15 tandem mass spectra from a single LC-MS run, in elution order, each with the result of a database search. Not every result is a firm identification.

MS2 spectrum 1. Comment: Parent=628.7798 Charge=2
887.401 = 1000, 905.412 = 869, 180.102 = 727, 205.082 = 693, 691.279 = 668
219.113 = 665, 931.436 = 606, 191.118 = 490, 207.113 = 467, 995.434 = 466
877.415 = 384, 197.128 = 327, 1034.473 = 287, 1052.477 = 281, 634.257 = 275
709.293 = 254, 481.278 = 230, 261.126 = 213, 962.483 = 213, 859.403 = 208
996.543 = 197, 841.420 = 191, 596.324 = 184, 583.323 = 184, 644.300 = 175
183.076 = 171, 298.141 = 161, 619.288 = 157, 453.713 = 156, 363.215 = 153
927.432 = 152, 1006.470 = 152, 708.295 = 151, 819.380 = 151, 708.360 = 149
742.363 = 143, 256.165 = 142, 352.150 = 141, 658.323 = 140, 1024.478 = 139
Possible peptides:
#1 EAEGQHGPVFAD 0.90
Mods: none
Protein: NADH dehydrogenase I, subunit 5 (ndhF, Q8KEB5)
Peak annotations:
| m/z | ion |
|---|---|
| 887.401 | b9-H2O |
| 905.412 | b9 |
| 205.082 | y2 |
| 691.279 | b7-H2O |
| 877.415 | a9 |
| 1034.473 | b10-H2O |
| 1052.477 | b10 |
| 634.257 | b6-H2O |
| 709.293 | b7 |
| 183.076 | b2-H2O |
| 927.432 | y9 |
| 352.150 | y3 |

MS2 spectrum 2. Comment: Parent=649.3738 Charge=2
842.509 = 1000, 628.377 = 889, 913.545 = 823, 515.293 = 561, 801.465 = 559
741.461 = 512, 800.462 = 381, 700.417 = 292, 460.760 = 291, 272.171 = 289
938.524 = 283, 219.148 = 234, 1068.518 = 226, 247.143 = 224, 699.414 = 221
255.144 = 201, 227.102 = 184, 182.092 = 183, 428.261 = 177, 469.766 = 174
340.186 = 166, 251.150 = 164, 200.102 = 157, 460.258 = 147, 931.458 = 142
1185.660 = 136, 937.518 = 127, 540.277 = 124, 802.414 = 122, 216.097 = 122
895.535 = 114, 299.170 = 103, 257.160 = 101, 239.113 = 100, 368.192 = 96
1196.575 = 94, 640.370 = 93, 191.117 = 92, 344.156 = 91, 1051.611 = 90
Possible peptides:
#1 VFLHTAAATPLR isolated at M+1 0.80
#2 something else 0.20
Peak annotations:
| m/z | ion |
|---|---|
| 628.377 | y6 |
| 801.465 | y8 13C |
| 800.462 | y8 |
| 700.417 | y7 13C |
| 460.760 | y9-H2O 2+ 13C |
| 938.524 | y9 13C |
| 219.148 | a2 |
| 247.143 | b2 |
| 699.414 | y7 |
| 460.258 | y9-H2O 2+ |
| 937.518 | y9 |

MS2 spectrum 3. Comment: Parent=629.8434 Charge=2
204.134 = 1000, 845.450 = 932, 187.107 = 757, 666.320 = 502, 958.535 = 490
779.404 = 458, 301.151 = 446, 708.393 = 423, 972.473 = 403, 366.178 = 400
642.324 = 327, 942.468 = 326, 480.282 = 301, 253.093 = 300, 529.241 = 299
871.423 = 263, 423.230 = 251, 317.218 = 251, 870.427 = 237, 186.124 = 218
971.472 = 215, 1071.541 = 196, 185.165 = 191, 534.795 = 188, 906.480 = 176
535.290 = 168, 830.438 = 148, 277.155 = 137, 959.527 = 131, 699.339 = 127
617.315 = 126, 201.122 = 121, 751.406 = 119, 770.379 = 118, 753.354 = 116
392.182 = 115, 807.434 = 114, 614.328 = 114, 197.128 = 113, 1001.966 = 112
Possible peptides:
#1 TAQIHDIYLGK 0.99
Mods: none
Protein: Phosphate-binding protein (CT0895, Q8KDZ9)
Peak annotations:
| m/z | ion |
|---|---|
| 204.134 | y2 |
| 845.450 | y7 |
| 187.107 | y2-NH3 |
| 666.320 | b6 |
| 958.535 | y8 |
| 779.404 | b7 |
| 301.151 | b3 |
| 708.393 | y6 |
| 366.178 | internal IHD |
| 942.468 | b8 |
| 480.282 | y4 |
| 253.093 | internal HD |
| 529.241 | internal HDIY |
| 423.230 | y7 2+ |
| 317.218 | y3 |
| 186.124 | y2-H2O |
| 534.795 | y9-H2O 2+ |
| 535.290 | y9-NH3 2+ |
| 277.155 | internal IY |
| 751.406 | a7 |
| 392.182 | internal DIY |

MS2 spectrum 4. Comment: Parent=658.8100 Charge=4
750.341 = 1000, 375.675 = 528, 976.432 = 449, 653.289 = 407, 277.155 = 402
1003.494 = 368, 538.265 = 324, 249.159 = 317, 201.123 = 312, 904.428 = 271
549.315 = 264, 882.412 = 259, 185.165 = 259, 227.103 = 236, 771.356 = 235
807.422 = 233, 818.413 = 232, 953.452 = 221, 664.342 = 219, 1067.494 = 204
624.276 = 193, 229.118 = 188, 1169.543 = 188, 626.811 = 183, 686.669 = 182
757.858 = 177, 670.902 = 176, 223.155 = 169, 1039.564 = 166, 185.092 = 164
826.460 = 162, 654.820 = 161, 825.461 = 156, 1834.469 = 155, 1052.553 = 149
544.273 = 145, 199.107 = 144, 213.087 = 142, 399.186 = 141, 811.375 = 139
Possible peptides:
#1 IYEQVDKHDFHELPEPDEAYR isolated at M+2 0.90
Mods: none
Protein: Alpha-amylase family protein (CT0977, Q8KDR8)
Peak annotations:
| m/z | ion |
|---|---|
| 750.341 | y6 |
| 375.675 | y6 2+ |
| 976.432 | y8 |
| 653.289 | y5 |
| 277.155 | b2 |
| 538.265 | y4 |
| 249.159 | a2 |
| 771.356 | b12 2+ |

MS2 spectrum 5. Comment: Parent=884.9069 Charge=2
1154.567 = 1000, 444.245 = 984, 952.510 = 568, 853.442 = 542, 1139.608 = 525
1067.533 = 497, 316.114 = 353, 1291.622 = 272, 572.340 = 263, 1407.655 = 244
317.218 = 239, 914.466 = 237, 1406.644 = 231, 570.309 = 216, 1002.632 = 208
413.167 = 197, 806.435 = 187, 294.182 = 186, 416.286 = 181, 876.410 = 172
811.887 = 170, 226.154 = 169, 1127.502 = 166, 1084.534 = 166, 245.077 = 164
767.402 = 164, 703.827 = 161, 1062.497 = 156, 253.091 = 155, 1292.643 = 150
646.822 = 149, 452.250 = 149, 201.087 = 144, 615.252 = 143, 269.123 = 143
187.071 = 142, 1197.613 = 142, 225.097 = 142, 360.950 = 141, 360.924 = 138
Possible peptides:
#1 FSQDHSDVSSLYLDR 0.90
Mods: none
Protein: Outer membrane protein assembly factor BamA (CT0266, Q8KFQ6)
Peak annotations:
| m/z | ion |
|---|---|
| 1154.567 | y10 |
| 952.510 | y8 |
| 853.442 | y7 |
| 1067.533 | y9 |
| 1291.622 | y11 |
| 1407.655 | y12 13C |
| 1406.644 | y12 |
| 876.410 | parent-NH3 2+ |
| 703.827 | y12 2+ |
| 615.252 | b5 |

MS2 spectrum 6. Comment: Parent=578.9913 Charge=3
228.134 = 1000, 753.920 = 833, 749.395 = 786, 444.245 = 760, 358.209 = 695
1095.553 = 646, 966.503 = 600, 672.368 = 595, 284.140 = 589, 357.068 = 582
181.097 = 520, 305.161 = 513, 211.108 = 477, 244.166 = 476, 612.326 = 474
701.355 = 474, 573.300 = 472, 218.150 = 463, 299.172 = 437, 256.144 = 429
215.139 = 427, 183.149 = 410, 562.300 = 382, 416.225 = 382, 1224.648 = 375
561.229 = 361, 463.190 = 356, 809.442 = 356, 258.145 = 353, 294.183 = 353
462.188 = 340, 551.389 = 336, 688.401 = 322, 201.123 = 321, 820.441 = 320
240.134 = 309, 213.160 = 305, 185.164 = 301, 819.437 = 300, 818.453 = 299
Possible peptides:
#1 VQALVKEFFGKEPNK isolated at M+1 0.99
Mods: none
Protein: Chaperone protein DnaK (dnaK, Q8KEP3)
Peak annotations:
| m/z | ion |
|---|---|
| 228.134 | b2 |
| 753.920 | y13 2+ |
| 358.209 | y3 |
| 1095.553 | y9 |
| 966.503 | y8 |
| 672.368 | y6 |
| 211.108 | b2-NH3 |
| 612.326 | y10 2+ |
| 299.172 | b3 |
| 809.442 | y14-NH3 2+ |
| 820.441 | y7 13C |
| 819.437 | y7 |

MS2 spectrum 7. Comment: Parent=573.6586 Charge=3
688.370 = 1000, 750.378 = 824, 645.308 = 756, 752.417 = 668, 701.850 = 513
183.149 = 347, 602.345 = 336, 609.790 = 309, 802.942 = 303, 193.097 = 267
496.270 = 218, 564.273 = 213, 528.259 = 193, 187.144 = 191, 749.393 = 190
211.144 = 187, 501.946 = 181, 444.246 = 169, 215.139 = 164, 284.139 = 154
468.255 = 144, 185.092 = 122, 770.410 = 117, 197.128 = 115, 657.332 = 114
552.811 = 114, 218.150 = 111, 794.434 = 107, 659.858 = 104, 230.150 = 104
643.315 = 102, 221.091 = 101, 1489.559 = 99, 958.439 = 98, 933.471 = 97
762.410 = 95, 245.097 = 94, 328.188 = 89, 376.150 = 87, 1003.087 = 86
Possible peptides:
#1 ITKGDVLFALEEARR isolated at M+1 0.99
Mods: none
Protein: Peptidase, M16 family (CT1548, Q8KC77)
Peak annotations:
| m/z | ion |
|---|---|
| 688.370 | y12 2+ |
| 752.417 | y13 2+ |
| 602.345 | y10 2+ |
| 802.942 | y14 2+ |
| 496.270 | y8 2+ |
| 187.144 | a2 |
| 501.946 | y13 3+ |
| 215.139 | b2 |
| 197.128 | b2-H2O |
| 552.811 | y9 2+ |
| 794.434 | y14-NH3 2+ |
| 659.858 | y11 2+ |
| 643.315 | y5-NH3 |
| 328.188 | internal DVL |

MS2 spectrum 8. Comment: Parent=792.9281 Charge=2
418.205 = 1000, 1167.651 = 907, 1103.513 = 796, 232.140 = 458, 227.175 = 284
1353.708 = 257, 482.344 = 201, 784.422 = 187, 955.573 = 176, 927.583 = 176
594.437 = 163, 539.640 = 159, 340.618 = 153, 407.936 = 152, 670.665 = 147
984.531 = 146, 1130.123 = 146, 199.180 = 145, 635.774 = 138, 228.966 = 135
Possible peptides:
#1 LLVRPASAFPDGEGR 0.90
Mods: none
Protein: Thioredoxin (CT1215, Q8KD40)
Peak annotations:
| m/z | ion |
|---|---|
| 418.205 | y4 |
| 1167.651 | b11 |
| 1103.513 | y11 |
| 232.140 | y2 |
| 227.175 | b2 |
| 1353.708 | b13 |
| 482.344 | b4 |
| 955.573 | b9 |
| 199.180 | a2 |

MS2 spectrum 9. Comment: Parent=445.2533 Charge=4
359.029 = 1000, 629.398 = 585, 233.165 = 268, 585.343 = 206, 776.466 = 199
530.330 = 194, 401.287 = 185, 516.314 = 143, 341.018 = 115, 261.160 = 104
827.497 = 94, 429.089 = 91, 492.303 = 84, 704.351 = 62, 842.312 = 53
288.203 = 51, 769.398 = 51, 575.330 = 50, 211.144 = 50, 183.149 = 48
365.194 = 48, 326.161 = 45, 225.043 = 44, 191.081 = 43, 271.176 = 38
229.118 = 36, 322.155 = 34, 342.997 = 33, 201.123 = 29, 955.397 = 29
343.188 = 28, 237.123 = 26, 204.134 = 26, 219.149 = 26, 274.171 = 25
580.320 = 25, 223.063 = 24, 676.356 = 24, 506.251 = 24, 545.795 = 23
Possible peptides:
#1 LNHPLIPLVHHGM[Oxidation]VGK 0.35
#2 something else 0.65
Peak annotations:
| m/z | ion |
|---|---|
| 575.330 | b5 |
| 365.194 | b3 |
| 204.134 | y2 |
| 580.320 | y6-CH4SO |
| 545.795 | y10 2+ |

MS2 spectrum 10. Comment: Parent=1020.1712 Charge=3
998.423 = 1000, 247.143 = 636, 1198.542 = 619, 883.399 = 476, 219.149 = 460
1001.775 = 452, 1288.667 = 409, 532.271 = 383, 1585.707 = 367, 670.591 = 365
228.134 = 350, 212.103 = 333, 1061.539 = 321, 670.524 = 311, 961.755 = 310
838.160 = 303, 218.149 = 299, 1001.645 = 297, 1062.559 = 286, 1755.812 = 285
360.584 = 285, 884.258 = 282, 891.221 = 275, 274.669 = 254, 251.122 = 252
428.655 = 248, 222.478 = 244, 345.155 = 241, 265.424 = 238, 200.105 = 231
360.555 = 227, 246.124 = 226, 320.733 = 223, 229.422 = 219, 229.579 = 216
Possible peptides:
#1 VFVDKQSWALGGIAASTQTVDGYMNEAAK isolated at M+1 0.90
Mods: none
Protein: DUF4410 domain-containing protein (CT1283, Q8KCX4)
Peak annotations:
| m/z | ion |
|---|---|
| 998.423 | y9 |
| 247.143 | b2 |
| 1198.542 | y11 |
| 883.399 | y8 |
| 219.149 | a2 |
| 1288.667 | b12 |
| 532.271 | y5 |
| 1585.707 | y15 |
| 228.134 | internal LGG |
| 1061.539 | b9 |
| 218.149 | y2 |
| 345.155 | internal SWA |

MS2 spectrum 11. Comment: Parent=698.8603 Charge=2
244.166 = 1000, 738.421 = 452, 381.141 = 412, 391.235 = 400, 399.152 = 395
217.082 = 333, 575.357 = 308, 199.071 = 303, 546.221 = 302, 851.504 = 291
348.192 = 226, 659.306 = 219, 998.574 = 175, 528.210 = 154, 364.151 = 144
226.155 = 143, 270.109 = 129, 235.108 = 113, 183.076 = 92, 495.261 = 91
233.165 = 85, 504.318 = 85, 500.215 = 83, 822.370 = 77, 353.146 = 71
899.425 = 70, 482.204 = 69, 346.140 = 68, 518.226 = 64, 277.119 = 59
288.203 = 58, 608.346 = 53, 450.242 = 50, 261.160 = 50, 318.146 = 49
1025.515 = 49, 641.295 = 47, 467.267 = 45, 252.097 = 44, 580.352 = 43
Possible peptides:
#1 [Glu->pyro-Glu]-EASEFLYALFPK 0.75
#2 something else 0.25
Peak annotations:
| m/z | ion |
|---|---|
| 244.166 | y2 |
| 738.421 | y6 |
| 381.141 | b4-H2O |
| 391.235 | y3 |
| 399.152 | b4 |
| 217.082 | internal SE |
| 575.357 | y5 |
| 199.071 | internal SE-H2O |
| 546.221 | b5 |
| 851.504 | y7 |
| 348.192 | internal LYA |
| 659.306 | b6 |
| 998.574 | y8 |
| 528.210 | b5-H2O |
| 364.151 | internal SEF |
| 226.155 | y2-H2O |
| 270.109 | b3 |
| 235.108 | internal YA |
| 183.076 | b2 |
| 495.261 | internal FLYA |
| 233.165 | internal FL-CO |
| 504.318 | y4 |
| 822.370 | b7 |
| 346.140 | internal SEF-H2O |
| 518.226 | a5 |
| 277.119 | internal EF |
| 261.160 | internal FL |
| 641.295 | b6-H2O |
| 252.097 | b3-H2O |

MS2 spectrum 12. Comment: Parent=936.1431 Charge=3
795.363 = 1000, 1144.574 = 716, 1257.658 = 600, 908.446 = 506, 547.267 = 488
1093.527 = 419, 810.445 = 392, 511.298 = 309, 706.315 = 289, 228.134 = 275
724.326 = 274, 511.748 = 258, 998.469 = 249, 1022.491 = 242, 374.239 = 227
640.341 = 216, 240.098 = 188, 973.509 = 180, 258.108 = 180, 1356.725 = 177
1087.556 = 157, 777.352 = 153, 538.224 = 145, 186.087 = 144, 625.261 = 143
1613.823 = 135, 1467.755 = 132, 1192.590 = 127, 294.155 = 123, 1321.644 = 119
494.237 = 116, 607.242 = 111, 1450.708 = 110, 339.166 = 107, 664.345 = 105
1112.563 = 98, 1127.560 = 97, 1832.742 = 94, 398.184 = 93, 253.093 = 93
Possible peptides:
#1 GVHDESVAINAVEQVLGNYGIEHNLK isolated at M+1 0.99
Mods: none
Peak annotations:
| m/z | ion |
|---|---|
| 795.363 | b8 |
| 1144.574 | y10 |
| 1257.658 | y11 |
| 908.446 | b9 |
| 547.267 | b11 2+ |
| 1093.527 | b11 |
| 810.445 | y7 |
| 511.298 | y4 |
| 706.315 | b7-H2O |
| 228.134 | internal IN |
| 724.326 | b7 |
| 511.748 | b10 2+ |
| 1022.491 | b10 |
| 374.239 | y3 |
| 640.341 | y5 |
| 240.098 | internal EQ-H2O |
| 973.509 | y8 |
| 258.108 | internal EQ |
| 1356.725 | y12 |
| 1087.556 | y9 |
| 777.352 | b8-H2O |
| 538.224 | b5 |
| 186.087 | internal NA |
| 625.261 | b6 |
| 1613.823 | y14 |
| 1467.755 | y13-NH3 |
| 1192.590 | b12 |
| 294.155 | b3 |
| 1321.644 | b13 |
| 494.237 | internal IEHN |
| 607.242 | b6-H2O |
| 398.184 | b8 2+ |
| 253.093 | internal HD |

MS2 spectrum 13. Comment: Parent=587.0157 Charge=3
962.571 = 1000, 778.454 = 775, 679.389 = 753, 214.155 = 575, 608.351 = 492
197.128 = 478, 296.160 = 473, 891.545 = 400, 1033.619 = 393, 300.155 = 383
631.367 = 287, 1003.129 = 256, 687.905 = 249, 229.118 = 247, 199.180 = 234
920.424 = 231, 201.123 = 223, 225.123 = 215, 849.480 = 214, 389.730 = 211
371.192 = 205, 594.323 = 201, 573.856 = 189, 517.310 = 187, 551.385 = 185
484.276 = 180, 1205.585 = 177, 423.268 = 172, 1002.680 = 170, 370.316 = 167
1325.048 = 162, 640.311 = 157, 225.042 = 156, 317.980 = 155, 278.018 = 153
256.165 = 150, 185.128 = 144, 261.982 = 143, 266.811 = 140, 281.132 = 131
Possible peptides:
#1 QIAALDIAALVAGTKFR isolated at M+1 0.99
Mods: none
Protein: Probable chaperone protein ClpB 2 (clpB2, Q8KA87)
Peak annotations:
| m/z | ion |
|---|---|
| 962.571 | y9 |
| 778.454 | y7 |
| 679.389 | y6 |
| 214.155 | a2 |
| 608.351 | y5 |
| 296.160 | b3-NH3 |
| 891.545 | y8 |
| 1033.619 | y10 |
| 300.155 | internal ALD |
| 631.367 | y12 2+ |
| 687.905 | y13 2+ |
| 229.118 | internal LD |
| 201.123 | internal LD-CO |
| 225.123 | b2-NH3 |
| 849.480 | b9-H2O |
| 389.730 | y7 2+ |
| 371.192 | internal AALD |
| 594.323 | b6-H2O |
| 573.856 | y11 2+ |
| 517.310 | y10 2+ |
| 256.165 | internal IAA |
| 185.128 | internal IA |

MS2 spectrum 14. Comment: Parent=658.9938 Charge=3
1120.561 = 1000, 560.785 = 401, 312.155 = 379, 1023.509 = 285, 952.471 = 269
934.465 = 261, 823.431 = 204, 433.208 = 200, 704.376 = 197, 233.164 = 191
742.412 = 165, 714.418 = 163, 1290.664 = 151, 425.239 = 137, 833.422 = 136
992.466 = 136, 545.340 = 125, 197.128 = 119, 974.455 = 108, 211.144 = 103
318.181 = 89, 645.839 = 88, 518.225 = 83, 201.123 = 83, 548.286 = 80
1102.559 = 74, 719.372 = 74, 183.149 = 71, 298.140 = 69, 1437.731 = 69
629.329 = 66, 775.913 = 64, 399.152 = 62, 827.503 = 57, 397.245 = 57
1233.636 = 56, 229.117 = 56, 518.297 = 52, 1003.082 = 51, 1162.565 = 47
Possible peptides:
#1 FIPGFTDYVTEGVEMLR isolated at M+1 0.90
Mods: none
Protein: Uncharacterized protein (CT1314, Q8KCU6)
Peak annotations:
| m/z | ion |
|---|---|
| 934.465 | y8 |
| 704.376 | y6 |
| 233.164 | a2 |
| 833.422 | y7 |
| 548.286 | y4 |

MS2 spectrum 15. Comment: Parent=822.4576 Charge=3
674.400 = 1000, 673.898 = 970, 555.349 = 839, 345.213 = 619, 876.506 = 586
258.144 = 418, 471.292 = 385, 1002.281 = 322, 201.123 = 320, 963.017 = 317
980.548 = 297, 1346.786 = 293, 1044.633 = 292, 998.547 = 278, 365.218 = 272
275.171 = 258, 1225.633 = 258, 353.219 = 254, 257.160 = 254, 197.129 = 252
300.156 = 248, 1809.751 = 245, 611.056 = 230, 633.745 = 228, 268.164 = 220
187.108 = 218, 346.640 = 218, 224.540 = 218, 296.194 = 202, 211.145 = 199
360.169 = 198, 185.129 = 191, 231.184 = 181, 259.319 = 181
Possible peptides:
#1 GLVSLADIFSDPRIPALGGNPVQK isolated at M+1 0.60
#2 something else 0.40
Peak annotations:
| m/z | ion |
|---|---|
| 674.400 | y13 2+ 13C |
| 673.898 | y13 2+ |
| 258.144 | y2-NH3 |
| 471.292 | y4 |
| 980.548 | y10 |
| 1346.786 | y13 |
| 275.171 | y2 |
| 257.160 | y2-H2O |
| 300.156 | internal LAD |

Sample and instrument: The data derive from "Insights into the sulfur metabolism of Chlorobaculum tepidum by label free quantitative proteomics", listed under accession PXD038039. Material from Chlorobaculum tepidum TLS was analysed. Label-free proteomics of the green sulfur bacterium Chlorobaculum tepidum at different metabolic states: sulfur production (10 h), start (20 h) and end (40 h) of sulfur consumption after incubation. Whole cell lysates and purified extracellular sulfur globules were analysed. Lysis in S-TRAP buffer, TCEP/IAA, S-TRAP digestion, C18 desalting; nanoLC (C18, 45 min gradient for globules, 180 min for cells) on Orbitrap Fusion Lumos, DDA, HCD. The proteins had been digested by trypsin. Precursor fragmentation: HCD.